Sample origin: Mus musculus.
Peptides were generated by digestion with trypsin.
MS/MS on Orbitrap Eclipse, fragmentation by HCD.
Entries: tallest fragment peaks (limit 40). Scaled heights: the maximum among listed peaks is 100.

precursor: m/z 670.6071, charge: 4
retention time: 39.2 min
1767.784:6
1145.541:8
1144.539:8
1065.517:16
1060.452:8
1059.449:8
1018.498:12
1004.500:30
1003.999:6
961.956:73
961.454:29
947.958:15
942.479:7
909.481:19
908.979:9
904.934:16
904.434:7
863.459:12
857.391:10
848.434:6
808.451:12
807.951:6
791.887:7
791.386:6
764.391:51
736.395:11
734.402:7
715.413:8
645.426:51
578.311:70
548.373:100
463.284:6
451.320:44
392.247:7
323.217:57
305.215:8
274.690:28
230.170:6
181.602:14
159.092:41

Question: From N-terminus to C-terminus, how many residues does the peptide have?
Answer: The peptide has 18 residues.

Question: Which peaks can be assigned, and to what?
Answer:
* 451.320 = y1
* 548.373 = y2
* 274.690 = y2^2
* 645.426 = y3
* 323.217 = y3^2
* 807.951 = y11^2
* 908.979 = y13^2
* 392.247 = b1
* 463.284 = b2
* 578.311 = b3
* 764.391 = b4
* 863.459 = b5
* 1065.517 = b7
* 791.386 = b11^2
* 904.434 = b13^2
* 961.454 = b14^2
* 736.395 = a4
* 159.092 = imm(W)
* 305.215 = whole tag
* 791.887 = b11^2+i

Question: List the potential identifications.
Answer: (tmtpro)-SADWVSDWSSRPENIPPK(tmtpro) [secure]

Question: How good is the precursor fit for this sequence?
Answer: The calculated m/z is 670.6060, so the error is +1.6 ppm.

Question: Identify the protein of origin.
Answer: BCL2/adenovirus E1B 19 kDa protein-interacting protein 3-like (Bnip3l, Q9Z2F7), residues 136 to 153.